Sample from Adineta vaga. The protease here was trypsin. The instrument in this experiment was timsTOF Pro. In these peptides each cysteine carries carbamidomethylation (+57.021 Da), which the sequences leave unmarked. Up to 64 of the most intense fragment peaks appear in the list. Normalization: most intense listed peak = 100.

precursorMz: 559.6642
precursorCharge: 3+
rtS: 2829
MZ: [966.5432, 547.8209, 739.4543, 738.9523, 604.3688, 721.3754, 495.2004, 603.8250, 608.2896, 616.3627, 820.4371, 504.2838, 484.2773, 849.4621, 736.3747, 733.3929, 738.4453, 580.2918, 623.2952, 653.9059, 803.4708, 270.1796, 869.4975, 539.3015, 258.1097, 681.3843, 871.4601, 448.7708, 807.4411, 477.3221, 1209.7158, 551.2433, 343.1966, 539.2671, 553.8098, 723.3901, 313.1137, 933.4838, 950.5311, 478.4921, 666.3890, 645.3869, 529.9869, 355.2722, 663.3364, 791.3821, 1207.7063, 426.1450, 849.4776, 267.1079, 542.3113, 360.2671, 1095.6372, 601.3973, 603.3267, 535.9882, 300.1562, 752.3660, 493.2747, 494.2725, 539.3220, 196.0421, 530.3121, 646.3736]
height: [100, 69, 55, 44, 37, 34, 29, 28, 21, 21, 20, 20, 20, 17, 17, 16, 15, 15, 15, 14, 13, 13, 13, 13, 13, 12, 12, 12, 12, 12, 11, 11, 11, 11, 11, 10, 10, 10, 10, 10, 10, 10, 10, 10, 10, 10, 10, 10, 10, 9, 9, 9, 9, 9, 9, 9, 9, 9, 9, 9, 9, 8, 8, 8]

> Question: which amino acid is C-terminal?
Lysine [K].

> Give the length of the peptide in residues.
Residues: 15.

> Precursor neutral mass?
M = (m/z − 1.00728) × 3 = 1675.971 Da.

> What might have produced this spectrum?
AEGIVIKPMHEILVK (prob. 0.99)

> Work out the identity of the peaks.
[(601.3973, "y5"), (738.4453, "y6"), (869.4975, "y7"), (966.5432, "y8"), (547.8209, "y9²⁺"), (1207.7063, "y10"), (604.3688, "y10²⁺"), (653.9059, "y11²⁺"), (738.9523, "y13²⁺"), (803.4708, "y14²⁺"), (535.9882, "y14³⁺"), (258.1097, "b3"), (603.3267, "b11²⁺"), (539.3015, "y9-NH3²⁺"), (645.3869, "y11-NH3²⁺"), (270.1796, "int. GIV"), (300.1562, "int. EGI"), (493.2747, "int. HEIL"), (495.2004, "int. PMHE"), (608.2896, "int. PMHEI"), (721.3754, "int. PMHEIL"), (739.4543, "y13²⁺ iso1")]